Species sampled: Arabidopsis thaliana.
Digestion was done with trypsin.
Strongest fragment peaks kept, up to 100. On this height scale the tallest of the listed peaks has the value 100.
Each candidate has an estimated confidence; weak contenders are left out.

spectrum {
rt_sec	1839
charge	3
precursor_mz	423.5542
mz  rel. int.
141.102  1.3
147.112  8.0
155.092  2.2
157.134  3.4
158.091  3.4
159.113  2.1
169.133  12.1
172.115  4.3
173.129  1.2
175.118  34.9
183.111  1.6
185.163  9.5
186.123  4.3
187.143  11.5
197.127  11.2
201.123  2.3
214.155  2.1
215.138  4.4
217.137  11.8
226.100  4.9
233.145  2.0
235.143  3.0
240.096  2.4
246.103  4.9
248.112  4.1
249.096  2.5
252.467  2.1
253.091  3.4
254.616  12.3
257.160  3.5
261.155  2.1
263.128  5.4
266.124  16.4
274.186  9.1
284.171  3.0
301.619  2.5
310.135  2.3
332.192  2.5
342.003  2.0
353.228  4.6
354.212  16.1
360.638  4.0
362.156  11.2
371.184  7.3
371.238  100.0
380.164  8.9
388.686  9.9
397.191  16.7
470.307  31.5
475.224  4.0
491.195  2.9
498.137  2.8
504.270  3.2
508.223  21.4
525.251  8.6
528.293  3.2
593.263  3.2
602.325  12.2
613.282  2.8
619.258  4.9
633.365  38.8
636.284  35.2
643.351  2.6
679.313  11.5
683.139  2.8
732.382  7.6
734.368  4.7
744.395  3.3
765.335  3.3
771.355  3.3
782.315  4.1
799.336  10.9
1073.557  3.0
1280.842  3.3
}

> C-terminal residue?
R, arginine.

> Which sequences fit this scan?
1. HQNQQYVPVR (confidence 99%)

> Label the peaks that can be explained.
158.091 = y1-NH3; 169.133 = int VP-CO; 175.118 = y1; 186.123 = y3++; 197.127 = int VP; 246.103 = b4-NH3++; 248.112 = b2-H2O; 249.096 = b2-NH3; 254.616 = b4++; 257.160 = y2-NH3; 266.124 = b2; 274.186 = y2; 310.135 = b5-NH3++; 353.228 = y3-H2O; 354.212 = y3-NH3; 362.156 = b3-H2O; 371.238 = y3; 380.164 = b3; 470.307 = y4; 491.195 = b4-NH3; 508.223 = b4; 619.258 = b5-NH3; 633.365 = y5; 636.284 = b5; 744.395 = y6-NH3; 771.355 = a6; 782.315 = b6-NH3; 799.336 = b6

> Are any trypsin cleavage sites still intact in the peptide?
No missed sites.